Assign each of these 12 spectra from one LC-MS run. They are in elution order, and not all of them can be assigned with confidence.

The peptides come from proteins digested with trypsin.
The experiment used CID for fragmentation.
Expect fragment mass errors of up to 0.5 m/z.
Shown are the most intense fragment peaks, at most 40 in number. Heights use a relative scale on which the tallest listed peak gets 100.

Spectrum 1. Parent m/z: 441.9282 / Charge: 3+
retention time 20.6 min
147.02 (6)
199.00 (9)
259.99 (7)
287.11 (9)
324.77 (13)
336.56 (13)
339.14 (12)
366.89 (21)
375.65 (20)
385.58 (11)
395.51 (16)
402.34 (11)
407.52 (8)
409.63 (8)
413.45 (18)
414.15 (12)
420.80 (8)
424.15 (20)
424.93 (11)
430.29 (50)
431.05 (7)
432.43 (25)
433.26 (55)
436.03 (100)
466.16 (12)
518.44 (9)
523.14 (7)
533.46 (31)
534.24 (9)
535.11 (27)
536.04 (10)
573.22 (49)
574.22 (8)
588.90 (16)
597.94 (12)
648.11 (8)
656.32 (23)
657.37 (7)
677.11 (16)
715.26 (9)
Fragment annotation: y1+ = 147.02; y6++ = 336.56; b7-H2O++ = 366.89; b7++ = 375.65; b8++ or a4+ = 424.15; b5+ = 523.14; y10++ = 533.46; y5+ = 573.22; y5+ iso1 = 574.22; b11++ or y11-H2O++ = 588.90; y11++ = 597.94
Best candidate: KEPPAKVPEVTK selected as M+1
Confidence: high, 99%
Monoisotopic mass: 1321.7606 Da; Explained intensity: 28%

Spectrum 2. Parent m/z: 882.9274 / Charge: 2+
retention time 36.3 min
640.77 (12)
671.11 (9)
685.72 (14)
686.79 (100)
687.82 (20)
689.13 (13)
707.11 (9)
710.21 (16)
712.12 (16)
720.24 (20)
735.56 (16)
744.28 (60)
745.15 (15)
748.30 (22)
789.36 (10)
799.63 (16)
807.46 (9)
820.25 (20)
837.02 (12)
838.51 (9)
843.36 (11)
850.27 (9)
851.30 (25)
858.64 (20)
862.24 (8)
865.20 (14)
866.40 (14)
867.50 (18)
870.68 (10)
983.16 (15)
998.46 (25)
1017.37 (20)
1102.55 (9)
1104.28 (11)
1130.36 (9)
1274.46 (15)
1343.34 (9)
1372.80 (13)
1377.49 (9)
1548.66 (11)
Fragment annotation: y14++ = 686.79; y15++ = 744.28; y8+ = 748.30; b8-H2O+ = 862.24; y9-H2O+ = 867.50; y10+ = 998.46; b9+ = 1017.37; b10+ = 1104.28; y14+ = 1372.80; b13+ = 1377.49
Best candidate: YNN[Deamidated]GSTELHSSSVGLAK
Confidence: medium, 65%

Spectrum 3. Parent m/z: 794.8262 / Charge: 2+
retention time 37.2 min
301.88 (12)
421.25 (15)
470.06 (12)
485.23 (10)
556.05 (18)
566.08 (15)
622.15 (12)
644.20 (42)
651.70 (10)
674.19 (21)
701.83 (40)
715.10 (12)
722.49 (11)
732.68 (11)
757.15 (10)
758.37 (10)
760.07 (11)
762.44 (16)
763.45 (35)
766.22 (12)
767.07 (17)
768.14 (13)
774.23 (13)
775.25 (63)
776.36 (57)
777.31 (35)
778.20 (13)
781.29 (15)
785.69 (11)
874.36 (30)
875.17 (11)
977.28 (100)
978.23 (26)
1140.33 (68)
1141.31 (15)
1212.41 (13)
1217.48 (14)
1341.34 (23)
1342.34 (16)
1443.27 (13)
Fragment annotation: y5+ = 674.19; b5+ = 715.10; y6+ = 775.25; p-H2O++ = 785.69; y7+ = 874.36; y7+ iso1 = 875.17; b9+ = 1212.41; b10+ = 1341.34; b10+ iso1 = 1342.34
Best candidate: EDFYC[Carbamidomethyl]VTC[Carbamidomethyl]HETK
Confidence: medium, 75%

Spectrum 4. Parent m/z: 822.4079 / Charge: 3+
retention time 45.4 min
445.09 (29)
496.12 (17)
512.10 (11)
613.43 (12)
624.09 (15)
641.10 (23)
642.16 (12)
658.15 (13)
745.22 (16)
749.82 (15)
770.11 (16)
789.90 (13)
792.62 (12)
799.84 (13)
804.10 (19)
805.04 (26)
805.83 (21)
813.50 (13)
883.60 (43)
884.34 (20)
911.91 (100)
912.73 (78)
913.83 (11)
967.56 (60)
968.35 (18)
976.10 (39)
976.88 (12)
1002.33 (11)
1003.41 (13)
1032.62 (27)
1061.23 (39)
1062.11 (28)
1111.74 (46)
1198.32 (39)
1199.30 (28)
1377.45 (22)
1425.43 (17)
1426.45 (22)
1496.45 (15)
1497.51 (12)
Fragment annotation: b6-H2O+ = 496.12; y12++ = 613.43; y15++ = 749.82; b18++ = 789.90; y18++ = 883.60; y19++ = 911.91; y20++ = 976.10; y21++ = 1032.62; y22++ = 1061.23; y23++ = 1111.74
Best candidate: GGQTGLQGPGLSVSGPQGHLESESGK selected as M+1
Confidence: fairly high, 90%
Monoisotopic mass: 2463.1990 Da; Explained intensity: 35%

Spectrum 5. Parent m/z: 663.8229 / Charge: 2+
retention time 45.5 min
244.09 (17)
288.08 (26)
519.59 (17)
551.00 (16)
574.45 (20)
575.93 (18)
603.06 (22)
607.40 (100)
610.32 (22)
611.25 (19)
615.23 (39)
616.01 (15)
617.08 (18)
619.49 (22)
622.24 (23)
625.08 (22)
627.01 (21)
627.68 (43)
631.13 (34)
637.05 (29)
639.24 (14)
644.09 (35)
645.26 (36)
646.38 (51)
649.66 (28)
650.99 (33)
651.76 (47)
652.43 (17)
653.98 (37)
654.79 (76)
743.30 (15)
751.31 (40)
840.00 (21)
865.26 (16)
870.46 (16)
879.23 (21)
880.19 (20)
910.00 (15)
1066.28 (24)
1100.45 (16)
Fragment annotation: b6+ = 575.93; p-H2O++ = 654.79; y7+ = 751.31; b8+ = 840.00; y8+ or b9-H2O+ = 879.23
Best candidate: ASCDAQTYGIGLK
Confidence: very low, 25%

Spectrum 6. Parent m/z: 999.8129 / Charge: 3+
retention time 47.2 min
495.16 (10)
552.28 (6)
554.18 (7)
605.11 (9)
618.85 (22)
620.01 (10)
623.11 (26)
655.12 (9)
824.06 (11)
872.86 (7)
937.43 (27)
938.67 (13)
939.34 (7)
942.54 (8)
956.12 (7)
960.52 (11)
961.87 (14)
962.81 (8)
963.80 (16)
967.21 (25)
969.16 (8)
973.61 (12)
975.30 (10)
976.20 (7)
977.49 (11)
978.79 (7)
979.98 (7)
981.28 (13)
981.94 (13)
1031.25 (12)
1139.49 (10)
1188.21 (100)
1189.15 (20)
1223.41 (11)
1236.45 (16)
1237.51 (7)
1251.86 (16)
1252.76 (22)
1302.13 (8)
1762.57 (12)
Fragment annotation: b6+ = 495.16; b7+ = 552.28; y6+ = 554.18; b8-H2O+ = 605.11; y13++ = 618.85; b8+ = 623.11; y7+ = 655.12; y18++ = 824.06; y10+ = 937.43; y20++ = 961.87; y21-H2O++ = 981.28; b23++ = 1031.25; y25++ = 1188.21; y26++ = 1223.41; y13+ = 1236.45; y13+ iso1 = 1237.51; y27++ = 1251.86
Best candidate: GPP[Oxidation]GAVGAP[Oxidation]GPQGFQGPAGEP[Oxidation]GEPGQTGPAGPR
Confidence: very low, 25%
Competing matches: GPP[Oxidation]GAVGAPGP[Oxidation]QGFQGPAGEP[Oxidation]GEPGQTGPAGPR [very low, 5%]

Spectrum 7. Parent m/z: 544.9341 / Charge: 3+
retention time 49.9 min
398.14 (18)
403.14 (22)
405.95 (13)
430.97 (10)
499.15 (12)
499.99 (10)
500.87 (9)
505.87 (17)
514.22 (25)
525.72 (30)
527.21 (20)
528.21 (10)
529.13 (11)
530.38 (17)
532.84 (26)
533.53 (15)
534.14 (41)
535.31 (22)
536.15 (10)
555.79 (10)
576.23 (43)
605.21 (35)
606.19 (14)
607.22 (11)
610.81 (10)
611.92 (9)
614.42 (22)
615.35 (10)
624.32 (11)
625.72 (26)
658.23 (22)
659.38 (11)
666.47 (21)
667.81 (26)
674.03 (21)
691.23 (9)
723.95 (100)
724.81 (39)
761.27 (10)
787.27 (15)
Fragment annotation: y3+ = 403.14; y4+ = 534.14; y5+ = 605.21; y5+ iso1 = 606.19; b6+ = 658.23; b6+ iso1 = 659.38; y11++ = 666.47; y12++ = 723.95; b7+ = 787.27
Best candidate: GQ[Deamidated]DDLKEQLAMVER
Confidence: medium, 75%
Competing matches: GQDDLKEQLAMVER selected as M+1 [very low, 15%]; GQDDLKEQ[Deamidated]LAMVER [very low, 5%]

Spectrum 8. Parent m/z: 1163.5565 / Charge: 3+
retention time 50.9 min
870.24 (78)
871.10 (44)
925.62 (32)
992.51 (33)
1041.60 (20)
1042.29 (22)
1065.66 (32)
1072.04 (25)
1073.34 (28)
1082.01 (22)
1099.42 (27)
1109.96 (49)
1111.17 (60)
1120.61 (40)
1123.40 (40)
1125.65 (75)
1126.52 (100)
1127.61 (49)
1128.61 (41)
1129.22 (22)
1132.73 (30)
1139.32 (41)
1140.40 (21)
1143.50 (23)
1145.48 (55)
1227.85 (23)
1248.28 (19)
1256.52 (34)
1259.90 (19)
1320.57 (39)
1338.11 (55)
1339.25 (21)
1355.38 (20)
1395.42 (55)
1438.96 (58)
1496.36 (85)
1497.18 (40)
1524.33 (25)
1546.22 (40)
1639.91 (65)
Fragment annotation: y9+ = 925.62; y20++ = 1041.60; y12+ = 1227.85; y24++ = 1256.52; b12+ = 1320.57; y25++ = 1338.11; y26++ = 1395.42; y27++ = 1438.96; y28++ = 1496.36; b29++ = 1524.33; y29++ = 1546.22; y31++ = 1639.91
Best candidate: IPSTVDSNYQQSSVNQPVN[Deamidated]AMSSQAANARPTPK
Confidence: very low, 25%
Competing matches: IPSTVDSNYQQSSVN[Deamidated]QPVNAMSSQAANARPTPK [very low, 25%]; IPSTVDSNYQQSSVNQ[Deamidated]PVNAMSSQAANARPTPK [very low, 20%]; IPSTVDSNYQQSSVNQPVNAMSSQ[Deamidated]AANARPTPK [very low, 10%]

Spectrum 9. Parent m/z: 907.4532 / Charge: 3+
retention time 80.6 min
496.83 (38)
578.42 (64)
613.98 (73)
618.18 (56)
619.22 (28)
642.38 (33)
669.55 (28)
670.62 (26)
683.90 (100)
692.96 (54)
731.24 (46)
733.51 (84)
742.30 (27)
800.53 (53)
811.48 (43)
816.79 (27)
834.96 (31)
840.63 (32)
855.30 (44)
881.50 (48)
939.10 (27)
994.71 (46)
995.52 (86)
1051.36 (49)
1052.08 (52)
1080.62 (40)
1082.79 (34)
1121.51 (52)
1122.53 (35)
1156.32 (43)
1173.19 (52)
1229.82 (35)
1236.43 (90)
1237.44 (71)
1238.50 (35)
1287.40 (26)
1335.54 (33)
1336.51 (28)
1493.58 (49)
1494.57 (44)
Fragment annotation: b9++ = 496.83; b10++ = 578.42; y5+ = 618.18; y5+ iso1 = 619.22; b12++ = 642.38; b13++ = 692.96; y6+ = 731.24; b14++ = 742.30; y22+++ = 840.63; b8+ = 855.30; b16++ = 881.50; b17++ = 939.10; b18++ = 995.52; b19++ = 1052.08; b20++ = 1080.62; y19++ = 1082.79; y20++ = 1156.32; b22++ = 1229.82; y10+ = 1237.44; y10+ iso1 = 1238.50; b23++ = 1287.40; y11+ = 1336.51
Best candidate: AEAHFSLVHYAGTVDYN[Deamidated]IIGWLDK
Confidence: medium, 80%
Competing matches: AEAHFSLVHYAGTVDYNIIGWLDK selected as M+1 [very low, 5%]

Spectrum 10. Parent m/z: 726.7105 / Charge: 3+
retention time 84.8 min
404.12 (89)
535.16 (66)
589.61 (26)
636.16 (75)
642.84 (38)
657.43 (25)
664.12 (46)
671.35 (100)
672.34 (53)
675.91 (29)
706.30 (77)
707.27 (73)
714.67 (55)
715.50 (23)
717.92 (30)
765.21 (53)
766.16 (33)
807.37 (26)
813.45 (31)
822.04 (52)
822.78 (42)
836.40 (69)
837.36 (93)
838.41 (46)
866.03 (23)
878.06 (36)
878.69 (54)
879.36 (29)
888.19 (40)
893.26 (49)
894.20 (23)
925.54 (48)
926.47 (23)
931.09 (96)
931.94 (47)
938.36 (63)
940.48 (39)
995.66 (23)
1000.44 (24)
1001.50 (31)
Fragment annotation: y3+ = 404.12; y4+ = 535.16; y11++ = 589.61; y5+ = 636.16; y12++ = 671.35; b7-H2O+ = 706.30; y6+ = 765.21; y6+ iso1 = 766.16; b16-H2O++ = 813.45; b16++ = 822.78; y7+ = 836.40; b8+ = 837.36; b8+ iso1 = 838.41; b17-H2O++ or b17-NH3++ = 879.36; y8+ = 893.26; y8+ iso1 = 894.20; b18++ = 938.36; b9+ = 1000.44
Best candidate: IGQ[Deamidated]PTLLLYVDAGAETMTQR
Confidence: medium, 70%

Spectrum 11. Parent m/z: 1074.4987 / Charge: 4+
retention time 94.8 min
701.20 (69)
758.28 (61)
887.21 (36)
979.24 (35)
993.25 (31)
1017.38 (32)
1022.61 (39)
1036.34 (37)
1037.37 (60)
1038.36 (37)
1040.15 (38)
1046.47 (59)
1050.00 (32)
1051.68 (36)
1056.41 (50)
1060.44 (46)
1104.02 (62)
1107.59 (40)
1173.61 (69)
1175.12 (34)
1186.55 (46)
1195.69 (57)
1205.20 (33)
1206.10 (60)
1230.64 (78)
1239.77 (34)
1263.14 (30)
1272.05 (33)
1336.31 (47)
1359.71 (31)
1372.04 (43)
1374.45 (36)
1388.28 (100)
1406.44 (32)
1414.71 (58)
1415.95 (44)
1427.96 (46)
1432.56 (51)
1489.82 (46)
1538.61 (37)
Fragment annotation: y6+ = 701.20; y7+ = 758.28; y8+ = 887.21; b9+ = 1036.34; y20++ = 1037.37; y11+ = 1186.55; b22++ = 1272.05; b25++ = 1414.71
Best candidate: EMQENDASMQNVVFDYLHATAFQGTPLAQ[Deamidated]AVEGPSENVR
Confidence: very low, 25%
Competing matches: EMQENDASMQNVVFDYLHATAFQGTPLAQAVEGPSENVR selected as M+1 [very low, 10%]

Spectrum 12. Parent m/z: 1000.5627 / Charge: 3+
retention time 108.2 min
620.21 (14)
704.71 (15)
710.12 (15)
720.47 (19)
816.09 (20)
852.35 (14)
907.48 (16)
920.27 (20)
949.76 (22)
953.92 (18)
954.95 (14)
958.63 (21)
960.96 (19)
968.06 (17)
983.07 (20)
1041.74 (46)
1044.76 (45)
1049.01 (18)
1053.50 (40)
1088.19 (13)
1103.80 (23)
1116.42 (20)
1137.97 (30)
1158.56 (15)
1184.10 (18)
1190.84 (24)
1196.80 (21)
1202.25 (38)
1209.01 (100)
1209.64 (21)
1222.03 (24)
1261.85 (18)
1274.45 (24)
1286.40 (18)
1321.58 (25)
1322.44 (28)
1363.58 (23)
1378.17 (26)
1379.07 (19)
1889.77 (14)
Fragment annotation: no ion series assigned
Best candidate: unknown